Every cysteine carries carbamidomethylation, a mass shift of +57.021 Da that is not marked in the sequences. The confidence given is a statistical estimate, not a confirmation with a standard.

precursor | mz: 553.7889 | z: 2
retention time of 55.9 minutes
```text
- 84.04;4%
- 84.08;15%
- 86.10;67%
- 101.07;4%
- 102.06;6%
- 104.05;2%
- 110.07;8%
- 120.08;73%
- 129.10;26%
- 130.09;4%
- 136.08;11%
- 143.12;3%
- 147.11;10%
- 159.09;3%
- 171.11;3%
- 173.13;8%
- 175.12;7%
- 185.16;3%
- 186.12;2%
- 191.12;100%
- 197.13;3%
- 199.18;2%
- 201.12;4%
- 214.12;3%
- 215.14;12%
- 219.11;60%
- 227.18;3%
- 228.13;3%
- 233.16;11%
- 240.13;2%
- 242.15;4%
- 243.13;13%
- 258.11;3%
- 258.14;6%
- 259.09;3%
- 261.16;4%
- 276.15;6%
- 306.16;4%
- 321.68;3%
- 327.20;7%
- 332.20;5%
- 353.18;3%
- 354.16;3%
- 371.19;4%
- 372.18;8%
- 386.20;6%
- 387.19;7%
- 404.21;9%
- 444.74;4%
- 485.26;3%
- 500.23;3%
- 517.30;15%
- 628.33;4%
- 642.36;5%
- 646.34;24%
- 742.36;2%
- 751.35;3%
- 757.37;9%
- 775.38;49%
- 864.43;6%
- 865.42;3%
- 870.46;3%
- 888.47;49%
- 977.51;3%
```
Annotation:
* 84.04 = immonium E-H2O
* 84.08 = immonium K-NH3
* 86.10 = immonium L/I
* 101.07 = immonium Q
* 102.06 = immonium E
* 120.08 = immonium F
* 129.10 = y1-H2O+
* 130.09 = y1-NH3+
* 147.11 = y1+
* 191.12 = a2+
* 215.14 = int. LE-CO
* 219.11 = b2+
* 233.16 = int. FL-CO
* 242.15 = int. LQ
* 243.13 = int. LE
* 258.11 = int. QE
* 258.14 = y2-H2O+
* 259.09 = int. EE
* 261.16 = int. FL
* 276.15 = y2+
* 332.20 = b3+
* 353.18 = int. ELQ-H2O
* 354.16 = int. LEE-H2O
* 371.19 = int. ELQ
* 372.18 = int. LEE
* 386.20 = y3-H2O+
* 387.19 = y3-NH3+
* 404.21 = y3+
* 444.74 = y7++
* 485.26 = int. LEEL
* 500.23 = int. EELQ
* 517.30 = y4+
* 628.33 = y5-H2O+
* 646.34 = y5+
* 757.37 = y6-H2O+
* 775.38 = y6+
* 870.46 = y7-H2O+
* 888.47 = y7+
Suggested sequence: AFLEELQEK (near certain)
Modified residues: none | Chemical formula: C50H79N11O17 | Monoisotopic mass: 1105.5655 Da | Mass error: -2.1 ppm | Matched intensity: 86% | Cleavages seen: 7 of 8 | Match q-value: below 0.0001 | Taxon: Nasonia vitripennis | Measured neutral mass: 1105.563 Da | Residues the ladder does not order: A1-F2

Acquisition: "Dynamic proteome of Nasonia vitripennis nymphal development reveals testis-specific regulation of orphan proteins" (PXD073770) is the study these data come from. The sample was prepared from Nasonia vitripennis. Digestion: trypsin. Recorded on Q Exactive HF.